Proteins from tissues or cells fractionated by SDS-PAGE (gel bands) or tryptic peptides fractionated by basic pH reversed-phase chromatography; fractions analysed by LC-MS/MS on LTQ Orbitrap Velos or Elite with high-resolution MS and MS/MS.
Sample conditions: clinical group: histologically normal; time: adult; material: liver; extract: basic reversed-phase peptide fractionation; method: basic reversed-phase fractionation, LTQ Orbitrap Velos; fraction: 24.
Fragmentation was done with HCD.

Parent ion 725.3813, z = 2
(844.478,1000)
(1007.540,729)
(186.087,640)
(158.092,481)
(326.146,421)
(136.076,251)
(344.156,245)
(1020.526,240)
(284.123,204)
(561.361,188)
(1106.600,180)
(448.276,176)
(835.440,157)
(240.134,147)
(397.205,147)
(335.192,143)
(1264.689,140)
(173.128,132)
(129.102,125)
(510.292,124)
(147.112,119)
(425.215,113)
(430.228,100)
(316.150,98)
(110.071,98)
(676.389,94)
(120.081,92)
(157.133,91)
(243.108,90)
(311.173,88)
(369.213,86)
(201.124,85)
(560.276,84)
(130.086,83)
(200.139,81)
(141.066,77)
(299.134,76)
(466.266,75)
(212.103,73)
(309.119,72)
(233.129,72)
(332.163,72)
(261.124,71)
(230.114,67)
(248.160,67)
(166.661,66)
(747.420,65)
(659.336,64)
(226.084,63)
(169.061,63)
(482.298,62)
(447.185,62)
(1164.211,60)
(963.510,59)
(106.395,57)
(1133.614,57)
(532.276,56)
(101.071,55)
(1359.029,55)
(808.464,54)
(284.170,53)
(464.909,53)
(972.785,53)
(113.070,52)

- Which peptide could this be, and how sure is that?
  NAGTVYPADLLSTK (confident)

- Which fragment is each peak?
  129.10,y1-H2O
130.09,y1-NH3
136.08,imm(Y)
147.11,y1
158.09,a2
169.06,b2-NH3
173.13,internal TV-CO
186.09,b2
201.12,internal TV
212.10,internal AGT-H2O
226.08,b3-NH3
230.11,internal AGT
233.13,internal YP-CO
243.11,b3
248.16,y2
261.12,internal YP
284.12,internal PAD
326.15,b4-H2O
332.16,internal YPA
335.19,y3
344.16,b4
397.21,internal PADL
425.22,b5-H2O
447.19,internal YPAD
448.28,y4
510.29,internal PADLL
561.36,y5
676.39,y6
747.42,y7
844.48,y8
1007.54,y9
1106.60,y10
1264.69,y12

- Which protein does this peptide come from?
  17-beta-hydroxysteroid dehydrogenase 13 (HSD17B13, Q7Z5P4), residues 120 to 133.